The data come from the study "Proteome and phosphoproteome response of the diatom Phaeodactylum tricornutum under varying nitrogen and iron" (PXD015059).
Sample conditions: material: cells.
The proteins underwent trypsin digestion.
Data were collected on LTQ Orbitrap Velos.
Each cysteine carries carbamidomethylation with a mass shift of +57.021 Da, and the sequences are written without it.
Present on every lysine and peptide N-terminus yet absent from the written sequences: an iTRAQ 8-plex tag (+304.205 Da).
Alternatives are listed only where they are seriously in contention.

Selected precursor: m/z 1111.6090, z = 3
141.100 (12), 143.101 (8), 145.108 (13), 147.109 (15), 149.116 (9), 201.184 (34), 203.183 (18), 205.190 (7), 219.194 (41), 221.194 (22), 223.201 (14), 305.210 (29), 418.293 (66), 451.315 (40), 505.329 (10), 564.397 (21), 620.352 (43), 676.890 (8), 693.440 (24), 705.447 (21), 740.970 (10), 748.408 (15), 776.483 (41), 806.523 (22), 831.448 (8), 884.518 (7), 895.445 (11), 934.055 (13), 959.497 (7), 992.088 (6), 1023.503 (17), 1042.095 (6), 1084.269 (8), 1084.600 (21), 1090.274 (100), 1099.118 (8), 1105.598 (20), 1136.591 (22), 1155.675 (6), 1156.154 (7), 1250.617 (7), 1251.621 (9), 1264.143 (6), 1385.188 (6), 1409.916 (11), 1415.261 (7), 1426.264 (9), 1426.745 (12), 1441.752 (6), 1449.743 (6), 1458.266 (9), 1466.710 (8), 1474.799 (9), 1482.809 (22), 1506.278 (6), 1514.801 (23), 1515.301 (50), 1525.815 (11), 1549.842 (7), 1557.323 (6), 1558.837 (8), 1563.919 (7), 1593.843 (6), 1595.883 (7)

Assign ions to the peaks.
{"451.32": "y1 +K", "564.40": "y2 +I", "693.44": "y3 +E", "806.52": "y4 +I", "1409.92": "y7 +GNK", "705.45": "y7^2+", "740.97": "y8^2+ +A", "776.48": "y9^2+ +A", "884.52": "y11^2+ +TD", "934.06": "y12^2+ +V", "1042.10": "y14^2+ +TD", "1099.12": "y15^2+ +N", "1155.68": "y16^2+ +I", "1458.27": "y21^2+", "418.29": "b1 +I", "505.33": "b2 +S", "620.35": "b3 +D", "748.41": "b4 +Q", "895.45": "b5 +M(ox)", "1023.50": "b6 +Q", "1136.59": "b7 +I", "1250.62": "b8 +N", "1466.71": "b10 +TD", "1264.14": "b18^2+", "1385.19": "b20^2+ +IE", "1441.75": "b21^2+ +I", "1426.26": "y21-CH4SO^2+", "1449.74": "y21-NH3^2+", "831.45": "b5-CH4SO", "1090.27": "parent-CH4SO^3+", "1105.60": "parent-H2O^3+", "305.21": "whole tag", "1251.62": "b8 iso1"}

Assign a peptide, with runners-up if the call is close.
ISDQM(ox)QINTDVTDAAGNKIEIK, 99%

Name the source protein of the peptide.
ABC transporter domain-containing protein (PHATRDRAFT_27838, B7G0T6), residues 977 to 998.

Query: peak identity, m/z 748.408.
Peak at m/z 748.408, assigned b4: the first 4 residues (ISDQ), charge 1+.